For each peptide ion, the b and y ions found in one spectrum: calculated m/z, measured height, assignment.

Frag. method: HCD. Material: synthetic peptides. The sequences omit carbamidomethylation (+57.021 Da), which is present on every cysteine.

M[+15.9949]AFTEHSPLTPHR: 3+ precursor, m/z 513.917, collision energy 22
661.34 ... 1.00 (y11(2+))
360.71 ... 0.46 (y6(2+))
587.80 ... 0.44 (y10(2+))
720.42 ... 0.38 (y6)
409.23 ... 0.33 (y3)
410.67 ... 0.33 (b7(2+))
696.85 ... 0.29 (y12(2+))
219.08 ... 0.27 (b2)
510.28 ... 0.20 (y4)
404.23 ... 0.17 (y7(2+))
566.26 ... 0.15 (b10(2+))
820.33 ... 0.15 (b7)
366.15 ... 0.10 (b3)
537.28 ... 0.09 (y9(2+))
472.76 ... 0.09 (y8(2+))
367.15 ... 0.05 (b6(2+))
205.12 ... 0.05 (y3(2+))
733.30 ... 0.04 (b6)
515.74 ... 0.04 (b9(2+))
807.45 ... 0.04 (y7)
459.19 ... 0.04 (b8(2+))
175.12 ... 0.03 (y1)
255.64 ... 0.03 (y4(2+))

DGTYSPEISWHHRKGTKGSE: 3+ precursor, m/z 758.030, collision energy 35
874.95 ... 1.00 (y15(2+))
918.46 ... 0.59 (y16(2+))
761.90 ... 0.37 (y13(2+))
148.06 ... 0.35 (y1)
999.53 ... 0.34 (y9)
705.36 ... 0.33 (y12(2+))
274.10 ... 0.29 (b3)
173.06 ... 0.26 (b2)
1136.59 ... 0.24 (y10)
706.37 ... 0.24 (y7)
862.47 ... 0.21 (y8)
568.80 ... 0.18 (y10(2+))
999.99 ... 0.15 (y17(2+))
826.42 ... 0.12 (y14(2+))
500.27 ... 0.11 (y9(2+))
420.21 ... 0.07 (y4)

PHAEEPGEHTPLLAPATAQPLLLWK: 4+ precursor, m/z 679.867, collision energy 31
740.36 ... 1.00 (b14(2+))
769.50 ... 0.73 (y6)
704.85 ... 0.40 (b13(2+))
648.30 ... 0.27 (b12(2+))
235.12 ... 0.21 (b2)
385.25 ... 0.19 (y6(2+))
333.19 ... 0.17 (y2)
543.24 ... 0.12 (b10(2+))
824.41 ... 0.12 (b16(2+))
619.37 ... 0.12 (y11(2+))
446.28 ... 0.11 (y3)
897.56 ... 0.09 (y7)
559.36 ... 0.08 (y4)
564.24 ... 0.08 (b5)
968.59 ... 0.07 (y8)
147.11 ... 0.06 (y1)
1069.64 ... 0.06 (y9)
1085.46 ... 0.05 (b10)
492.71 ... 0.04 (b9(2+))
672.44 ... 0.04 (y5)
1479.72 ... 0.03 (b14)
974.48 ... 0.03 (b19(2+))
874.93 ... 0.03 (b17(2+))
493.91 ... 0.03 (b14(3+))
1237.73 ... 0.03 (y11)
435.20 ... 0.03 (b4)
910.45 ... 0.03 (b18(2+))
583.62 ... 0.03 (b17(3+))
306.16 ... 0.03 (b3)
470.23 ... 0.02 (b13(3+))
607.30 ... 0.02 (b18(3+))
1140.68 ... 0.02 (y10)
788.89 ... 0.02 (b15(2+))
847.36 ... 0.02 (b8)
682.34 ... 0.02 (b20(3+))
591.76 ... 0.02 (b11(2+))
661.29 ... 0.01 (b6)
1408.69 ... 0.01 (b13)
984.42 ... 0.01 (b9)
654.89 ... 0.01 (y12(2+))
449.28 ... 0.01 (y7(2+))
549.94 ... 0.01 (b16(3+))
1295.60 ... 0.01 (b12)
526.26 ... 0.01 (b15(3+))
535.32 ... 0.01 (y9(2+))

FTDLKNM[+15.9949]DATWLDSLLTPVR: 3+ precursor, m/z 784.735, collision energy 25
585.37 ... 1.00 (y5)
472.29 ... 0.98 (y4)
900.51 ... 0.98 (y8)
371.24 ... 0.54 (y3)
1013.60 ... 0.43 (y9)
1153.52 ... 0.25 (b10)
670.30 ... 0.23 (b11(2+))
698.46 ... 0.22 (y6)
827.87 ... 0.17 (b14(2+))
577.26 ... 0.16 (b10(2+))
726.85 ... 0.13 (b12(2+))
364.15 ... 0.11 (b3)
1052.47 ... 0.11 (b9)
249.12 ... 0.11 (b2)
1199.68 ... 0.11 (y10)
866.41 ... 0.11 (b7)
884.42 ... 0.10 (b15(2+))
175.12 ... 0.09 (y1)
600.34 ... 0.09 (y10(2+))
1339.60 ... 0.08 (b11)
477.23 ... 0.07 (b4)
526.74 ... 0.06 (b9(2+))
491.22 ... 0.05 (b8(2+))
1300.73 ... 0.04 (y11)
981.43 ... 0.04 (b8)
940.96 ... 0.04 (b16(2+))
1452.68 ... 0.03 (b12)
605.33 ... 0.03 (b5)

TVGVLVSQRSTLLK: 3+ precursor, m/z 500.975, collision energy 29
650.90 ... 1.00 (y12(2+))
201.12 ... 0.21 (b2)
572.86 ... 0.17 (y10(2+))
932.55 ... 0.09 (y8)
147.11 ... 0.09 (y1)
516.31 ... 0.07 (y9(2+))
260.20 ... 0.06 (y2)
1031.62 ... 0.05 (y9)
700.44 ... 0.05 (y13(2+))
622.39 ... 0.04 (y11(2+))
258.14 ... 0.03 (b3)
466.78 ... 0.02 (y8(2+))
1144.70 ... 0.02 (y10)
187.14 ... 0.01 (y3(2+))
845.52 ... 0.01 (y7)
373.28 ... 0.01 (y3)
561.36 ... 0.01 (y5)

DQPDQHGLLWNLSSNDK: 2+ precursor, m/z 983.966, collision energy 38
550.25 ... 1.00 (y5)
341.15 ... 0.83 (b3)
244.09 ... 0.67 (b2)
463.21 ... 0.61 (y4)
262.14 ... 0.59 (y2)
147.11 ... 0.52 (y1)
777.37 ... 0.49 (y7)
376.18 ... 0.48 (y3)
963.45 ... 0.43 (y8)
891.40 ... 0.38 (b8)
1246.64 ... 0.37 (y11)
1004.48 ... 0.20 (b9)
1076.54 ... 0.20 (y9)
663.33 ... 0.18 (y6)
1304.60 ... 0.17 (b11)
778.31 ... 0.15 (b7)

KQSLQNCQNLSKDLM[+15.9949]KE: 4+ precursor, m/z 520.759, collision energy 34
457.28 ... 1.00 (b4)
344.19 ... 0.82 (b3)
148.06 ... 0.80 (y1)
276.16 ... 0.67 (y2)
547.28 ... 0.51 (y9(2+))
433.72 ... 0.48 (y7(2+))
257.16 ... 0.43 (b2)
866.43 ... 0.39 (y7)
748.35 ... 0.35 (y12(2+))
585.34 ... 0.35 (b5)
691.33 ... 0.35 (y11(2+))
651.30 ... 0.35 (y5)
651.31 ... 0.35 (y16(3+))
490.26 ... 0.30 (y8(2+))
602.29 ... 0.26 (b15(3+))
536.27 ... 0.25 (y4)
423.19 ... 0.22 (y3)
699.38 ... 0.21 (b6)
611.31 ... 0.20 (y10(2+))
779.40 ... 0.19 (y6)
430.21 ... 0.15 (b7(2+))
350.19 ... 0.15 (b6(2+))
461.22 ... 0.12 (y11(3+))
390.20 ... 0.12 (y6(2+))
1093.56 ... 0.10 (y9)
293.17 ... 0.08 (b5(2+))

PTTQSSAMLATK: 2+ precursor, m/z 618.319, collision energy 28
199.11 ... 1.00 (b2)
1037.53 ... 0.93 (y10)
147.11 ... 0.77 (y1)
808.42 ... 0.70 (y8)
936.48 ... 0.37 (y9)
319.20 ... 0.31 (y3)
721.39 ... 0.24 (y7)
428.21 ... 0.23 (b4)
432.28 ... 0.21 (y4)
248.16 ... 0.21 (y2)
519.27 ... 0.17 (y10(2+))
300.16 ... 0.17 (b3)

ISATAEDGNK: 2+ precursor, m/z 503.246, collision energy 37
892.40 ... 1.00 (y9)
633.28 ... 0.54 (y6)
805.37 ... 0.53 (y8)
433.20 ... 0.46 (y4)
318.18 ... 0.44 (y3)
734.33 ... 0.42 (y7)
147.11 ... 0.39 (y1)
201.12 ... 0.35 (b2)
562.25 ... 0.25 (y5)